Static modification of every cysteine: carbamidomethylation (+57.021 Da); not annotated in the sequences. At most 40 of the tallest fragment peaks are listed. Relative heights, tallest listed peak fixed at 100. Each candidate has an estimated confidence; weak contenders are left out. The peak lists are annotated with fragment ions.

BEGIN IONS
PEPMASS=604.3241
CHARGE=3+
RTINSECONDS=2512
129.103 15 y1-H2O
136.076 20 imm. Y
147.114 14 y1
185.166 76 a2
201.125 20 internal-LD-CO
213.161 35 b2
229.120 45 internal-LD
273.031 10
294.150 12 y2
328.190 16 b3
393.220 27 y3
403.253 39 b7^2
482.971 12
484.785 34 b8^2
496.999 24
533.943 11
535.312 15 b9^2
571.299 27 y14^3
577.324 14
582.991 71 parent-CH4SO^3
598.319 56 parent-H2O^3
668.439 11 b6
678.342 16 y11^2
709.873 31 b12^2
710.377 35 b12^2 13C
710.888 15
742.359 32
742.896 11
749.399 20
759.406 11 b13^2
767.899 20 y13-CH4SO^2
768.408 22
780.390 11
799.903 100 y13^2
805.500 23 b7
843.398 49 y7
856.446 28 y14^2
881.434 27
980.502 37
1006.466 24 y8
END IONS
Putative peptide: VLDKIVHYTSFDVM(ox)K (prob. 99%)
Modified residues: oxidation on M14 | Elemental formula: C83H131N19O24S | Calculated monoisotopic mass: 1809.9335 Da | Precursor mass error: +9.4 ppm | Bond coverage: 11 of 14 | Species: Homo sapiens | Neutral mass: 1809.950 Da | Order taken from the database: I5-V6, S10-D12

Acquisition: Species sampled: Homo sapiens. The proteins had been digested by trypsin. The fragments were produced by HCD.